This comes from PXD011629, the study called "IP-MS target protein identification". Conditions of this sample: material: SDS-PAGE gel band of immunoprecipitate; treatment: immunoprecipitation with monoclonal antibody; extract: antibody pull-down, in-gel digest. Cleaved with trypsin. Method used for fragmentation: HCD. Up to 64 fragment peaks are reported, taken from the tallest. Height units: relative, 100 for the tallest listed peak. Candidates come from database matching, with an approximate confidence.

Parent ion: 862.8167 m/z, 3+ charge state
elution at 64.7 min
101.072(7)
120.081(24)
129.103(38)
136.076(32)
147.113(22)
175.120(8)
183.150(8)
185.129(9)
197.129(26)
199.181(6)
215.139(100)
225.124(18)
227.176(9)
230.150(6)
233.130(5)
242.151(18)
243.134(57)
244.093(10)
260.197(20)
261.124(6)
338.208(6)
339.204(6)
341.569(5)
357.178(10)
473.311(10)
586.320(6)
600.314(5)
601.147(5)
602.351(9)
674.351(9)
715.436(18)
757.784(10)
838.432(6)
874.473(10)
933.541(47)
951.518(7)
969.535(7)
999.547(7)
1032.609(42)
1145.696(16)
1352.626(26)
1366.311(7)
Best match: EILQDKELSKEQLVAFLENVLK - 90%
Mods: none; Molecular formula: C117H196N28O37; Theoretical neutral mass: 2585.4316 Da; Error: -1.3 ppm; Share of listed intensity explained: 72%; Cleavages seen: 10 of 21; Neutral mass: 2585.428 Da; Residues the ladder does not order: E1-I2, L3-L8, S9-Q12, A15-F16, N19-V20
Annotated peaks: 215.139 -> a2, 243.134 -> b2, 933.541 -> y8, 1032.609 -> y9, 129.103 -> y1-H2O, 120.081 -> F immonium, 147.113 -> y1, 260.197 -> y2, 715.436 -> y6, 225.124 -> b2-H2O, 242.151 -> int(LQ), 1145.696 -> y10, 244.093 -> int(QD), 473.311 -> y4, 357.178 -> int(LQD), 602.351 -> y5, 227.176 -> int(IL), 951.518 -> b8-H2O, 101.072 -> Q immonium, 969.535 -> b8, 199.181 -> int(IL-CO), 838.432 -> b7-H2O, 338.208 -> b3-H2O